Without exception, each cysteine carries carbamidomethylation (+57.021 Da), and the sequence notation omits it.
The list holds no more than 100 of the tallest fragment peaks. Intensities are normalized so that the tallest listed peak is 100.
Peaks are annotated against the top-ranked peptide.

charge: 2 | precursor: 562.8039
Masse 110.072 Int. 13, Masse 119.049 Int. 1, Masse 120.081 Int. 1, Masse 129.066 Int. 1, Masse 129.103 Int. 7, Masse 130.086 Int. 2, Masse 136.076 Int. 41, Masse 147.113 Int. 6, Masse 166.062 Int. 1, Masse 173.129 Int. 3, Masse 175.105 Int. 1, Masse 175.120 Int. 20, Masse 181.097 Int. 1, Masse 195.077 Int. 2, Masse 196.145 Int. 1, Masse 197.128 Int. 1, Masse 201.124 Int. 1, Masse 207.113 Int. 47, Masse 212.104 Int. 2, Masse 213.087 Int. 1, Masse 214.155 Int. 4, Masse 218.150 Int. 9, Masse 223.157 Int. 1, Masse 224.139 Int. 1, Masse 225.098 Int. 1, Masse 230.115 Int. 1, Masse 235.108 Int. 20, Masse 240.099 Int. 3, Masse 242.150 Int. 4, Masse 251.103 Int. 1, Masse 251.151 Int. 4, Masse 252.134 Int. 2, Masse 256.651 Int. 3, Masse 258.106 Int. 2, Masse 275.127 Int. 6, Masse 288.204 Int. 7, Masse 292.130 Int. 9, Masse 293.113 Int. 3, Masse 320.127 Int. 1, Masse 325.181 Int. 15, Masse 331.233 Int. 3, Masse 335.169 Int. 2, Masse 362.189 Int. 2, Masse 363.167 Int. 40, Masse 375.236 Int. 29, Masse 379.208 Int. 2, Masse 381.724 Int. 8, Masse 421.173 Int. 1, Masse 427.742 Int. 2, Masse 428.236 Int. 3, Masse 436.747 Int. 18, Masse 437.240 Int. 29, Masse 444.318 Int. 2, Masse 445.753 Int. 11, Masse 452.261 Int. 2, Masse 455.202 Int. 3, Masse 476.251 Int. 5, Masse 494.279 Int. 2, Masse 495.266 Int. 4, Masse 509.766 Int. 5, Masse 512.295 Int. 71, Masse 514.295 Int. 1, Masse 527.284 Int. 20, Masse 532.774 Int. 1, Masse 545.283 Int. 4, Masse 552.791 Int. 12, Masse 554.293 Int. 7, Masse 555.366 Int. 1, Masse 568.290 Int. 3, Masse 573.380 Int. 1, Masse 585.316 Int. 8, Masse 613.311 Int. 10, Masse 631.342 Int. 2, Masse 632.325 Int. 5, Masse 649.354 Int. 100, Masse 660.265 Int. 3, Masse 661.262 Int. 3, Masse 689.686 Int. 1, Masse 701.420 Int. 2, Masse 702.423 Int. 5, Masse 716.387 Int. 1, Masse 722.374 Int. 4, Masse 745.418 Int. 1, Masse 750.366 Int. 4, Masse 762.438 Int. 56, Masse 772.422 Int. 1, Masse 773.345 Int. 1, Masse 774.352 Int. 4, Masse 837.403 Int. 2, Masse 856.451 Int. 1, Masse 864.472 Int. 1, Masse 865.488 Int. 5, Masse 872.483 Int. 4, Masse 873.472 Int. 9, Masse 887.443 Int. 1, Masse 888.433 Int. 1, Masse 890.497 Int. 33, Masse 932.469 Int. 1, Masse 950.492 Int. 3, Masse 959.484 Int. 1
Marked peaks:
mz,ion
175.12,y1
288.20,y2
375.24,y3
512.30,y4
256.65,y4++
649.35,y5
325.18,y5++
762.44,y6
381.72,y6++
890.50,y7
445.75,y7++
527.28,y8++
235.11,b2
363.17,b3
476.25,b4
613.31,b5
750.37,b6
837.40,b7
950.49,b8
495.27,y4-NH3
631.34,y5-H2O
632.33,y5-NH3
745.42,y6-NH3
872.48,y7-H2O
873.47,y7-NH3
436.75,y7-H2O++
437.24,y7-NH3++
932.47,b8-H2O
207.11,a2
335.17,a3
585.32,a5
722.37,a6
554.29,precursor-NH3++
173.13,internal SL-CO
201.12,internal SL
214.16,internal QI-CO
223.16,internal IH-CO
225.10,internal HS
242.15,internal QI
251.15,internal IH
275.13,internal HH
292.13,internal YQ
379.21,internal QIH
110.07,Imm-H
136.08,Imm-Y
Top candidate: AYQIHHSLR
Confidence in the match: confident, 99%
Theoretical neutral mass: 1123.5887 Da
Backbone bonds with an ion: 8 of 8
Source protein: Hyaluronidase-3 (HYAL3, O43820)
Protein positions: 109-117
Organism: Homo sapiens
Residues the ladder does not order: none

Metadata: The sample was obtained from Homo sapiens. Precursors were fragmented using HCD.